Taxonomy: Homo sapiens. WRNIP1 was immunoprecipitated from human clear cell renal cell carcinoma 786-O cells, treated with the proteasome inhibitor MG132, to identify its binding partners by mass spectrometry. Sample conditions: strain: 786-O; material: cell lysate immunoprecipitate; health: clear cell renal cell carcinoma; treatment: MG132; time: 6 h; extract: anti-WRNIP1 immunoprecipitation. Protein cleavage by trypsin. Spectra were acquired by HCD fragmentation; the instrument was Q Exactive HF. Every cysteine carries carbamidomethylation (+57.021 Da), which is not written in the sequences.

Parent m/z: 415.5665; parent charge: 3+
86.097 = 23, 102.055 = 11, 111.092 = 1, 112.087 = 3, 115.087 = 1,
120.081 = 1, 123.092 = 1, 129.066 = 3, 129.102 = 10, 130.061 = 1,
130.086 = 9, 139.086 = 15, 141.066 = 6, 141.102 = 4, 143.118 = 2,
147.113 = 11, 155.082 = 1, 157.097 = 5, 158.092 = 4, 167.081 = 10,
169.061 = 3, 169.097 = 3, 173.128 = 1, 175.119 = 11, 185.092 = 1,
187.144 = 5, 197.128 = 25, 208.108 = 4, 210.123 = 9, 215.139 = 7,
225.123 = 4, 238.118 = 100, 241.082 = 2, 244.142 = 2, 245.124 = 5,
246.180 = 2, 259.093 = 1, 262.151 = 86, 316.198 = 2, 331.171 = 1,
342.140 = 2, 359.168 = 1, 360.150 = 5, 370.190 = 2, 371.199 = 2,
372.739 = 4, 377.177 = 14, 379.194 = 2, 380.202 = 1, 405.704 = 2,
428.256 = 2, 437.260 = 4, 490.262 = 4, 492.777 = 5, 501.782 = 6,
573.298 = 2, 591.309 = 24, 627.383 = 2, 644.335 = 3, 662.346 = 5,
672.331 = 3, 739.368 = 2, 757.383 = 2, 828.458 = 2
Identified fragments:
86.10 → imm. L/I
102.06 → a1
112.09 → imm. R-NH3
129.10 → y1-H2O
130.09 → y1-NH3
147.11 → y1
215.14 → a2
225.12 → b2-H2O
246.18 → y2
316.20 → y5^2
372.74 → y6^2
428.26 → y7-H2O^2
437.26 → y7^2
492.78 → y8-H2O^2
501.78 → y8^2
Ranked matches:
1. ELEELRQTVK: 99%
PTMs: none
Elemental formula: C53H93N15O19
Calculated monoisotopic mass: 1243.6772 Da
Precursor mass error: +0.4 ppm
Explained intensity: 20%
Cleavages seen: 6 of 9
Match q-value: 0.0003